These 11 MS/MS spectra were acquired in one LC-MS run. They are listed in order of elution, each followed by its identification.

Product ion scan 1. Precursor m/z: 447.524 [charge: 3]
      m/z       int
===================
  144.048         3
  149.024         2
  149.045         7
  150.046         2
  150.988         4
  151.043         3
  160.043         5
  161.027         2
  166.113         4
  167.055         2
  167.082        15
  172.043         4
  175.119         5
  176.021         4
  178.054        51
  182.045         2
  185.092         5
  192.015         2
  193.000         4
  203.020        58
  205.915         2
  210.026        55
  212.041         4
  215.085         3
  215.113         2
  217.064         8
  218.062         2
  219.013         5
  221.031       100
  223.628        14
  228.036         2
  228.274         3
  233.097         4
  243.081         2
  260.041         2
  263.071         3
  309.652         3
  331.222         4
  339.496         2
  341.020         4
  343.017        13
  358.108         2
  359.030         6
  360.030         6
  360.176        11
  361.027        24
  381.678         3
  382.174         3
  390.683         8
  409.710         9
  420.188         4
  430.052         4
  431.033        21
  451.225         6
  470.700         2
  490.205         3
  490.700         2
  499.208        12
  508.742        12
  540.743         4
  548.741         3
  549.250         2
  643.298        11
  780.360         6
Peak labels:
166.113 y2^2+
175.119 y1
215.113 y3-NH3^2+
223.628 y3^2+
233.097 a2
243.081 b2-H2O
309.652 y5^2+
331.222 y2
358.108 b3-H2O
360.176 y6^2+
409.710 y7^2+
508.742 y9-CH4SO^2+
540.743 y9^2+
Candidate: EMDM(+15.99)VTGDDRR
Confidence: probable
Explained intensity: 13%
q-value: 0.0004

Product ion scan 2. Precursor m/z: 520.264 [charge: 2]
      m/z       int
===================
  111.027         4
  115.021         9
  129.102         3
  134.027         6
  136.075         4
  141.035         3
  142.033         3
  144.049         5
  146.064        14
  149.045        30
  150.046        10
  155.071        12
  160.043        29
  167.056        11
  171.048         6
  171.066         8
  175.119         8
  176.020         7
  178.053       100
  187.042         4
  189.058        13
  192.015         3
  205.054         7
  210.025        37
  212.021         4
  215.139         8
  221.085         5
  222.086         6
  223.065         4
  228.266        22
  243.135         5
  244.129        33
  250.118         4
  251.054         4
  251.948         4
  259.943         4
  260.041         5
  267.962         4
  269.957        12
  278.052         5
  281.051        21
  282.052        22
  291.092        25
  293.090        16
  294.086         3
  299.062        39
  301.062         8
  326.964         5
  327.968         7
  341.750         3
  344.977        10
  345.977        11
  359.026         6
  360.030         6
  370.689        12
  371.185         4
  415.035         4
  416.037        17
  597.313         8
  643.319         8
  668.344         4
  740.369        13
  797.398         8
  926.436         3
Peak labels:
175.119 y1
215.139 a2
243.135 b2
597.313 y5
668.344 y6
797.398 y7
926.436 y8
Candidate: LEEAGDLHR
Confidence: probable
Explained intensity: 6%
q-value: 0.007

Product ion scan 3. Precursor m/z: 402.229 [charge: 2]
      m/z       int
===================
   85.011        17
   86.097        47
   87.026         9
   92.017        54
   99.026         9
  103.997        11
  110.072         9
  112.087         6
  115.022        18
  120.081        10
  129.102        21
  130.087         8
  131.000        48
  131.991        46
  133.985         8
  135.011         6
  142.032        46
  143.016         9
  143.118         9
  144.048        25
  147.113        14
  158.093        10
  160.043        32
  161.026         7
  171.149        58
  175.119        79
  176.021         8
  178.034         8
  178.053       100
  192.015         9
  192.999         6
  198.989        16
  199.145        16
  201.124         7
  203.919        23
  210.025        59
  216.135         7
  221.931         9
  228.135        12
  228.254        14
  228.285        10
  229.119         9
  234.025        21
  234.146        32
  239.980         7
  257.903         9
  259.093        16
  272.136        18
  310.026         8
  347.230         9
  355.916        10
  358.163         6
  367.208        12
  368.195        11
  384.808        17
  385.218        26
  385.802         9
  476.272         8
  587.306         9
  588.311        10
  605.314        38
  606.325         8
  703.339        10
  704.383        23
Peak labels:
86.097 immonium L/I
129.102 y1-H2O
130.087 y1-NH3
147.113 y1
171.149 a2
199.145 b2
216.135 y2-H2O
234.146 y2
347.230 y3
358.163 internal VEE
476.272 y4
587.306 y5-H2O
605.314 y5
704.383 y6
Candidate: VVEEISK
Confidence: confident
Explained intensity: 24%
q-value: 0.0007

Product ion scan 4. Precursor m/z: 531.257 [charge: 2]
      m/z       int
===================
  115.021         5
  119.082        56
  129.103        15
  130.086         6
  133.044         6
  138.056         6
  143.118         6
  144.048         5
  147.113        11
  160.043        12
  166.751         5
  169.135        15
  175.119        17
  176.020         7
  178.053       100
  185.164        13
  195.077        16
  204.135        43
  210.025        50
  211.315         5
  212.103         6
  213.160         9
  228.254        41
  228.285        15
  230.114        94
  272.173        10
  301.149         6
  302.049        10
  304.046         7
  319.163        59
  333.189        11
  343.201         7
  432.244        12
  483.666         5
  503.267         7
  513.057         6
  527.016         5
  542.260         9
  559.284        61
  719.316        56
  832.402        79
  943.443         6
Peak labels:
133.044 immonium C(cam)
175.119 y1
212.103 b2-H2O
230.114 b2
333.189 y3
343.201 b3
542.260 y5-NH3
559.284 y5
719.316 y6
832.402 y7
943.443 y8-NH3
Candidate: TQIC(+57.02)PEGTR
Confidence: confident
Explained intensity: 38%
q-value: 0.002

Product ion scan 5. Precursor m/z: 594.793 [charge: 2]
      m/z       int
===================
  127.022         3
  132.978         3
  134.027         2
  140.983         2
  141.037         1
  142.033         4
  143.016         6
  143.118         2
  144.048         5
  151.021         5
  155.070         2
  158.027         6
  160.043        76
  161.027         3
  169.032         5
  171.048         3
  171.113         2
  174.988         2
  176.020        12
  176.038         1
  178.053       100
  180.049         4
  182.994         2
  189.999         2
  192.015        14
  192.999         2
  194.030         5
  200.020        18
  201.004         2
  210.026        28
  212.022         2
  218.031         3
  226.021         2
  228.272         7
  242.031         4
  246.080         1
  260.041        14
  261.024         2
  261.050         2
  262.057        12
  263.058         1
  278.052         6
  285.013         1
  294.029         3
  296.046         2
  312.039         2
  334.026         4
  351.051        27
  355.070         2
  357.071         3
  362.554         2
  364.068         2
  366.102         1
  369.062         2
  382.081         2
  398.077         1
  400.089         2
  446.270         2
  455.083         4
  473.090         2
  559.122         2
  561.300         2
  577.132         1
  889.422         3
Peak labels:
143.118 a2
171.113 b2
446.270 y4
561.300 y5
889.422 y8
Candidate: VAEDNVDVATR
Confidence: probable
Explained intensity: 2%
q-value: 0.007

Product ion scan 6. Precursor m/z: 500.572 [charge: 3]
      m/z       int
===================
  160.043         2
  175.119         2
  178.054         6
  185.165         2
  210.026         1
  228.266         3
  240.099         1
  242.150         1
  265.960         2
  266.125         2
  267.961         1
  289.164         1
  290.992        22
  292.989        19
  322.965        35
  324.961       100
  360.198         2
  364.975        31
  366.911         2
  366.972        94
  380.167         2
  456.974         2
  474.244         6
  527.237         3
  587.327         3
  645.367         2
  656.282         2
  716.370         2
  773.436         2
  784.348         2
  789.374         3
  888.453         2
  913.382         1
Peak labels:
175.119 y1
266.125 b2
289.164 y2
360.198 y3
380.167 b3
474.244 y4
527.237 b4
587.327 y5
656.282 b5
716.370 y6
784.348 b6
913.382 b7
Candidate: HQNFEQELNANR
Confidence: probable
Explained intensity: 8%
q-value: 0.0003

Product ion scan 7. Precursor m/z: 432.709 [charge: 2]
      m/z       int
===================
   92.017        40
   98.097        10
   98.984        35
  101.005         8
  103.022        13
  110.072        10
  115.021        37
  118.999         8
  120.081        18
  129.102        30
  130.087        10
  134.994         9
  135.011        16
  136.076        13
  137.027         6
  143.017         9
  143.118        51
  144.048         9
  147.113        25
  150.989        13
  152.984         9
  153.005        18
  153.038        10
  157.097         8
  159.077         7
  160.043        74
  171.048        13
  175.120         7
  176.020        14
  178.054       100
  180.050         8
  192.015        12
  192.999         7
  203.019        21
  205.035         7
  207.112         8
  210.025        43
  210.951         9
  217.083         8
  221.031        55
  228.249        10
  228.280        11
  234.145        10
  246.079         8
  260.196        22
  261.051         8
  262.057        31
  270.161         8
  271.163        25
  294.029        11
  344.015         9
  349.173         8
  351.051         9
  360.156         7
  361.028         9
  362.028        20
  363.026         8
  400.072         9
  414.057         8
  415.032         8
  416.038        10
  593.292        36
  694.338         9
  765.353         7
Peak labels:
120.081 immonium F
129.102 a2
130.087 y1-NH3
147.113 y1
157.097 b2
234.145 y2
349.173 y3
593.292 y5
Candidate: VGDPFDSK
Confidence: probable
Explained intensity: 13%
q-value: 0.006

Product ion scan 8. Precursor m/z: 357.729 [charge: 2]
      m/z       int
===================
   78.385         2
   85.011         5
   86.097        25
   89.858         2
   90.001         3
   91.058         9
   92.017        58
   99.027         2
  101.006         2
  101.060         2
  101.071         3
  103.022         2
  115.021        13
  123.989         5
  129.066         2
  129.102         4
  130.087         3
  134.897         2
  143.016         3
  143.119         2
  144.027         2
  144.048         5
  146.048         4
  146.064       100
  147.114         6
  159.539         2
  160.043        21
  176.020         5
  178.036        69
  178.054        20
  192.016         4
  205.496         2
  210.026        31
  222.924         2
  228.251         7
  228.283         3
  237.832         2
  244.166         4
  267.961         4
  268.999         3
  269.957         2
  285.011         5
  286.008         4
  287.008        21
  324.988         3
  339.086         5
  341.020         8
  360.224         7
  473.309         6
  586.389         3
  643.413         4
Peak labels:
86.097 immonium L/I
101.071 a2
129.066 b2
129.102 y1-H2O
130.087 y1-NH3
147.114 y1
360.224 y4
473.309 y5
586.389 y6
643.413 y7
Candidate: AGLLGGVK
Confidence: probable
Explained intensity: 12%
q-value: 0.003

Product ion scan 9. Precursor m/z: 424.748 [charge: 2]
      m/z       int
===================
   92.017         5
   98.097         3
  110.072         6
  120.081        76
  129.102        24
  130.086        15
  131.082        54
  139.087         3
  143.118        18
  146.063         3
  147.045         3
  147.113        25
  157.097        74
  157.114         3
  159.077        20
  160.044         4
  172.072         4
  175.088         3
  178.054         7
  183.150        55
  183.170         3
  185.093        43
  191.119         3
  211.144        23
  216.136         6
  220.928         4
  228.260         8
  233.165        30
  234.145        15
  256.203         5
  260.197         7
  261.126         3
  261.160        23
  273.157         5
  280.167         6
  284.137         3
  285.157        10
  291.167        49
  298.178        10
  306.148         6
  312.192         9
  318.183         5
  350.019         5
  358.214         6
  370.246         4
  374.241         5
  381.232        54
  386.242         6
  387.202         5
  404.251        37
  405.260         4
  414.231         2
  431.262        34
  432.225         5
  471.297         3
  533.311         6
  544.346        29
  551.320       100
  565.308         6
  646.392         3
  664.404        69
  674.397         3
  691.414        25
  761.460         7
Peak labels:
120.081 immonium F
129.102 y1-H2O
130.086 y1-NH3
147.113 y1
157.097 a2
183.150 internal PI-CO
185.093 b2
211.144 internal PI
216.136 y2-H2O
233.165 internal IF-CO
234.145 y2
261.160 internal IF
273.157 y3-H2O
280.167 b3-H2O
291.167 y3
298.178 b3
318.183 internal FLG
358.214 internal PIF
381.232 y7^2+
386.242 y4-H2O
404.251 y4
471.297 internal PIFL
533.311 y5-H2O
551.320 y5
646.392 y6-H2O
664.404 y6
761.460 y7
Candidate: SPIFLGSK
Confidence: confident
Explained intensity: 71%
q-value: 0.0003

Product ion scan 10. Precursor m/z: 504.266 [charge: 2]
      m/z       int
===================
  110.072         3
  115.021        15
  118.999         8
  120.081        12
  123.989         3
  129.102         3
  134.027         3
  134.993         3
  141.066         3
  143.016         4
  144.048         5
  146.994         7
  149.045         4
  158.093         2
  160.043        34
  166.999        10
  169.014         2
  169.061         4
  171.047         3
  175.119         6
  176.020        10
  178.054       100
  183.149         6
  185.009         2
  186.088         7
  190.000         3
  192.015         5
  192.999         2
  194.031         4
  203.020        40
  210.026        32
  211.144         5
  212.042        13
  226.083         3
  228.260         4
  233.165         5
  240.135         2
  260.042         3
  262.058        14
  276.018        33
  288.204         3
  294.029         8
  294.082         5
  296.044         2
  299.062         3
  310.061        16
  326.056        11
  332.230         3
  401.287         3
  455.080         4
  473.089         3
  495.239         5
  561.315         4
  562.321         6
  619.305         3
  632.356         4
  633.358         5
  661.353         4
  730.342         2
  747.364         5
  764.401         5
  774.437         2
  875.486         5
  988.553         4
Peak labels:
120.081 immonium F
158.093 y1-NH3
175.119 y1
233.165 a2
619.305 y5
730.342 y6-NH3
747.364 y6
Candidate: FLQLDESR
Confidence: probable
Explained intensity: 7%
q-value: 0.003

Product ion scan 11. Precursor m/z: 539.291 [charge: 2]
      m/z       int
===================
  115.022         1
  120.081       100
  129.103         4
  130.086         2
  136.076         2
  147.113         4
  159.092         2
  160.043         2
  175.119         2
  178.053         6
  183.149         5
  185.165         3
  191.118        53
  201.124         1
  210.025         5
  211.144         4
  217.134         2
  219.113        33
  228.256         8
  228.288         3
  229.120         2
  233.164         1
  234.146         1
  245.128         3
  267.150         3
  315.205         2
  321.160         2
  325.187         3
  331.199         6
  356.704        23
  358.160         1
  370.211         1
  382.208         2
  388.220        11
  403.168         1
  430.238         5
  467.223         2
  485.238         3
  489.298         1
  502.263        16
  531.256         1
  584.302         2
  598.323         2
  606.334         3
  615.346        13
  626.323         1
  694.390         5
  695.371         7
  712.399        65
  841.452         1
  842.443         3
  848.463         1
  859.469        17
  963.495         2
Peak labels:
120.081 immonium F
129.103 y1-H2O
130.086 y1-NH3
147.113 y1
183.149 internal PL-CO
191.118 a2
211.144 internal PL
217.134 internal FP-CO
219.113 b2
234.146 y2
245.128 internal FP
325.187 internal PLN
331.199 y3
356.704 y7^2+
370.211 y4-H2O
382.208 internal PLNG
388.220 y4
430.238 y8^2+
485.238 y5-NH3
502.263 y5
598.323 y6-NH3
615.346 y6
694.390 y7-H2O
695.371 y7-NH3
712.399 y7
841.452 y8-H2O
842.443 y8-NH3
859.469 y8
Candidate: AFFPLNGPSK
Confidence: confident
Explained intensity: 87%
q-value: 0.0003

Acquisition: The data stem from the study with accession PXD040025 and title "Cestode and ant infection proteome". The biological material was derived from Temnothorax nylanderi. Digestion enzyme: trypsin. Run on Q Exactive HF, fragmented with HCD.